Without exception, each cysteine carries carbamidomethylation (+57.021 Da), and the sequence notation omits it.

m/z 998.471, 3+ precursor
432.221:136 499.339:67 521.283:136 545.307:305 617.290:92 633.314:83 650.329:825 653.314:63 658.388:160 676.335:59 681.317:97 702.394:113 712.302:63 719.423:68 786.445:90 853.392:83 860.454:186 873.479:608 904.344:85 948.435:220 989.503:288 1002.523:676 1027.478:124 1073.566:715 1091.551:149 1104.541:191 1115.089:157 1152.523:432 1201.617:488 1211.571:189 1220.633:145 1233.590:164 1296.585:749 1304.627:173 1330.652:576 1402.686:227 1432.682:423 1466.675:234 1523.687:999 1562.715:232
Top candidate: HAQLAEPLEDEAGACAEQAESQILQER (very high)
Mods: only the fixed ones; Formula: C123H197N37O48S; Bond coverage: 18 of 26; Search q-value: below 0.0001; Stretches of unproven order: H1-A5, P7-L8, C15-A16, Q25-R27
Explained peaks: 432.221: y3 +QER | 545.307: y4 +L | 658.388: y5 +I | 786.445: y6 +Q | 873.479: y7 +S | 1002.523: y8 +E | 1073.566: y9 +A | 1201.617: y10 +Q | 1330.652: y11 +E | 521.283: b5 | 650.329: b6 +E | 860.454: b8 +PL | 989.503: b9 +E | 1104.541: b10 +D | 1233.590: b11 +E | 617.290: b11++ | 1304.627: b12 +A | 681.317: b13++ +G | 1432.682: b14 +A

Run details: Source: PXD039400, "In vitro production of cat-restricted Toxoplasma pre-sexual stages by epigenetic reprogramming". Species in the dataset: Homo sapiens and Toxoplasma gondii RH. Sample conditions: strain: RH AP2XII-1 mAID / AP2XI-2 mAID; material: infected human foreskin fibroblast cells; genotype: AP2XII-1 and AP2XI-2 conditional double knockdown (auxin-inducible degron); treatment: indole-3-acetic acid (AP2 depletion); time: 48 h; medium: DMEM with 10% fetal bovine serum. Digested with trypsin. Measurements were performed with Q Exactive HF as the instrument.